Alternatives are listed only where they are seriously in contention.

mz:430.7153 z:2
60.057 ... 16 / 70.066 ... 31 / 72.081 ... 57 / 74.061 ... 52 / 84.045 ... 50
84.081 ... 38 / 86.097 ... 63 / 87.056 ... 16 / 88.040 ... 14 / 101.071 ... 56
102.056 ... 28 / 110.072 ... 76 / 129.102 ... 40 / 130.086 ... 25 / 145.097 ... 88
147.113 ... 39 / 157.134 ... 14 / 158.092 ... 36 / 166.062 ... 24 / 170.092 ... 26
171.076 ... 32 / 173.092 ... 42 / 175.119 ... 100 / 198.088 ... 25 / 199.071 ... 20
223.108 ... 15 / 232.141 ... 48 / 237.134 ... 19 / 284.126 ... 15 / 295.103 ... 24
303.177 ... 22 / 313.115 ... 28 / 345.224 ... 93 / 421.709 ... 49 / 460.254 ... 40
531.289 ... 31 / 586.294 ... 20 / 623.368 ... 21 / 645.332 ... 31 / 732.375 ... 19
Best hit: QSNADLGR (almost certain)
PTMs: none
Calculated monoisotopic mass: 859.4148 Da
Error: +1.5 ppm
Share of listed intensity explained: 47%
Backbone bonds with an ion: 6 of 7
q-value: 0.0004
Protein: t-SNARE coiled-coil homology domain-containing protein (vti-1, O18230)
Location: 179-186
Measured neutral mass: 859.416 Da
Order not fixed by the main ion series: Q1-S2
Explained peaks: 84.045 is imm. Q-NH3, 86.097 is imm. L/I, 87.056 is imm. N, 88.040 is imm. D, 101.071 is a1, 158.092 is y1-NH3, 175.119 is y1, 198.088 is b2-H2O, 199.071 is b2-NH3, 232.141 is y2, 313.115 is b3-NH3, 345.224 is y3, 421.709 is prec-H2O 2+, 460.254 is y4, 531.289 is y5, 645.332 is y6

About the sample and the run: Organisms in this study: Caenorhabditis elegans and Homo sapiens. Cleavage enzyme: trypsin. Data were collected with HCD fragmentation on Q Exactive HF.